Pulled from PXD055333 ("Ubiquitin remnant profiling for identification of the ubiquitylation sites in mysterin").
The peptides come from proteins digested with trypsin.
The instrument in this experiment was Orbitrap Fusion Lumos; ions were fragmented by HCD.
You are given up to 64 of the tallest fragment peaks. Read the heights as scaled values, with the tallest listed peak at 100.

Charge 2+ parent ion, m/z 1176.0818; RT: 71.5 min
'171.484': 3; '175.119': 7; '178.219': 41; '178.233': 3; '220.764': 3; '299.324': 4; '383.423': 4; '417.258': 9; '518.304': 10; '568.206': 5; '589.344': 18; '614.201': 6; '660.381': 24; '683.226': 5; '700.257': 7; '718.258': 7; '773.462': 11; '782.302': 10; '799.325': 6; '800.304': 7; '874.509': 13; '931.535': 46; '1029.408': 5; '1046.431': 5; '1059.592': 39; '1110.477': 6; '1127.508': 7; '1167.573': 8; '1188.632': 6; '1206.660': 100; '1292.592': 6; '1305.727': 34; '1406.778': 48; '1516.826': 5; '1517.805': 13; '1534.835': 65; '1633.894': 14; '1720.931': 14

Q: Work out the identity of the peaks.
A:
* 175.119 = y1
* 417.258 = y2
* 518.304 = y3
* 589.344 = y4
* 614.201 = b6-NH3
* 660.381 = y5
* 700.257 = b7-H2O
* 718.258 = b7
* 773.462 = y6
* 799.325 = b8-H2O
* 800.304 = b8-NH3
* 874.509 = y7
* 931.535 = y8
* 1029.408 = b10-NH3
* 1046.431 = b10
* 1059.592 = y9
* 1127.508 = b11-H2O
* 1167.573 = parent-NH3^2
* 1188.632 = y10-H2O
* 1206.660 = y10
* 1292.592 = b12
* 1305.727 = y11
* 1406.778 = y12
* 1516.826 = y13-H2O
* 1517.805 = y13-NH3
* 1534.835 = y13
* 1633.894 = y14
* 1720.931 = y15

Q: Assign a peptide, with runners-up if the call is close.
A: DETGNNSVQTVFQGTLAATK(gg)R
Certainty: very high, 99%

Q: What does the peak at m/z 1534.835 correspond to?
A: m/z: 1534.835 | Ion: y13 | Description: the last 13 residues (QTVFQGTLAATKR), charge 1+

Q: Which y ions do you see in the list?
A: y1, y2, y3, y4, y5, y6, y7, y8, y9, y10, y11, y12, y13, y14 and y15.

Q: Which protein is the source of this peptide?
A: E3 ubiquitin-protein ligase RNF213 (RNF213, Q63HN8), residues 892 to 912.

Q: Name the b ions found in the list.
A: b7, b10 and b12.